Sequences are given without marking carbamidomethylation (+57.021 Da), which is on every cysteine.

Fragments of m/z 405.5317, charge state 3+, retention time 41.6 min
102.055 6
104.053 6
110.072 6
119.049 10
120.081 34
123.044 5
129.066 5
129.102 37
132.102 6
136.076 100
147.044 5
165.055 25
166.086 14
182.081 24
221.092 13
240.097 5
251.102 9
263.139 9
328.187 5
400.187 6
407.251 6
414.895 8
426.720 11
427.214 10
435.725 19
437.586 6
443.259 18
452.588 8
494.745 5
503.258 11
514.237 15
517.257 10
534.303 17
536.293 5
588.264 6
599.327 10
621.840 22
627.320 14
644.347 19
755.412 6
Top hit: DRGANLKDYY, probability 99%
PTMs: none | Chemical formula: C53H79N15O18 | Mass error: +0.4 ppm | Backbone bonds with an ion: 5 of 9 | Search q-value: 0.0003 | Protein: ATP-dependent RNA helicase A (DHX9, Q08211) | Position in protein: 140-149
Labelled peaks: 136.076 immonium Y, 182.081 y1, 426.720 b8-H2O²⁺, 427.214 b8-NH3²⁺, 435.725 b8²⁺, 514.237 b5, 517.257 b9²⁺, 588.264 y4, 599.327 a6, 627.320 b6, 755.412 b7

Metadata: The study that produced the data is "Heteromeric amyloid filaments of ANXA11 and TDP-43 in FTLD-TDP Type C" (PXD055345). The sample was taken from Homo sapiens. Sample conditions: material: prefrontal cortex, sarkosyl-insoluble filament extract; clinical group: FTLD-TDP type C; extract: sarkosyl-insoluble, chymotrypsin digest; fraction: 1. Digestion enzyme: chymotrypsin. The measurements used Q Exactive Plus as the mass spectrometer and HCD for fragmentation.